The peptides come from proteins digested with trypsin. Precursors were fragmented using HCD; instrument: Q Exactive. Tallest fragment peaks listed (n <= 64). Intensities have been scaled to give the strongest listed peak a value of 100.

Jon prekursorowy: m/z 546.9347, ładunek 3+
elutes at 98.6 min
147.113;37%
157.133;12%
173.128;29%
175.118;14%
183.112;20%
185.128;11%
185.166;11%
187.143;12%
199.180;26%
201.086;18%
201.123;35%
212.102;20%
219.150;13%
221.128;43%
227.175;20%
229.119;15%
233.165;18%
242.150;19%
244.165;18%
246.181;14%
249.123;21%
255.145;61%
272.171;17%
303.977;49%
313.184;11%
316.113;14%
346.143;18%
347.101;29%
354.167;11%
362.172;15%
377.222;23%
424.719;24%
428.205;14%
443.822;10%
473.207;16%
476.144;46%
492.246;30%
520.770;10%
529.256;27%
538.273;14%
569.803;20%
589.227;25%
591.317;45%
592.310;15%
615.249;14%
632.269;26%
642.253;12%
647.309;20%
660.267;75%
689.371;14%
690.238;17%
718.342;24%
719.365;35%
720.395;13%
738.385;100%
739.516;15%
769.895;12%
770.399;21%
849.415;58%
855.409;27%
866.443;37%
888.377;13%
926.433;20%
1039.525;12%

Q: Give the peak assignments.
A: [(738.385, "y(6)"), (660.267, "b(6)"), (849.415, "y(7)-17"), (476.144, "b(4)"), (591.317, "y(5)"), (866.443, "y(7)"), (147.113, "y(1)"), (492.246, "y(4)"), (347.101, "b(3)"), (632.269, "a(6)"), (589.227, "b(5)"), (424.719, "y(7)-18^2"), (377.222, "y(3)"), (346.143, "int VDM"), (362.172, "int FVD"), (246.181, "y(2)"), (316.113, "int GEE"), (642.253, "b(6)-18"), (313.184, "int ALQ")]

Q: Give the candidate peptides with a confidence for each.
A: C[Carbamidomethyl]GEEIALQFVDMVK (confidence 0.99)

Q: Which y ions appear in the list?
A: y1, y2, y3, y4, y5, y6 and y7.